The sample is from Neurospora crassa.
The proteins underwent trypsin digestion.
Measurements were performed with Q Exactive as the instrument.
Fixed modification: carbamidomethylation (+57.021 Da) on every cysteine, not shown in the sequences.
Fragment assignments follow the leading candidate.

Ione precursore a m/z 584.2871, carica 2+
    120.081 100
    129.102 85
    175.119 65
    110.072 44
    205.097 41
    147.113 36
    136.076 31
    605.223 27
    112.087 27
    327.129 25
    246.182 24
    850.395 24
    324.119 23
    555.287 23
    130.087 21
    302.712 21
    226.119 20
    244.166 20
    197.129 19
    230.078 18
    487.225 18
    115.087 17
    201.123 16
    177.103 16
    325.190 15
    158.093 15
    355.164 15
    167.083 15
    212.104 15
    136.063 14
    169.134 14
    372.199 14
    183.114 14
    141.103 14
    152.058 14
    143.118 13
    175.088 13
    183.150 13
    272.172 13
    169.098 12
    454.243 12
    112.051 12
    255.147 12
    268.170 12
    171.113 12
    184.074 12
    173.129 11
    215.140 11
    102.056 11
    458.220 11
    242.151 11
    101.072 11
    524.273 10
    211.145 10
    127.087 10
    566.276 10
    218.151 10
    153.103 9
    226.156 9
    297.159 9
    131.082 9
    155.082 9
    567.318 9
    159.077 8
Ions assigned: y1 (147.113); y2 (246.182); y4 (524.273); y7 (850.395); b2 (205.097); y1-H2O (129.102); y1-NH3 (130.087); a2 (177.103); LPN internal (325.190); PND internal (327.129); PNDYD internal (605.223); immonium F (120.081); immonium Y (136.076)
Putative peptide: FGLPNDYDVK [firm]
PTMs: none
Molecular formula: C54H78N12O17
Theoretical neutral mass: 1166.5608 Da
Bonds covered: 5 of 9
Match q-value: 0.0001
Precursor neutral mass: 1166.560 Da
Order not shown by the fragments: F1-G2, P4-D6, Y7-D8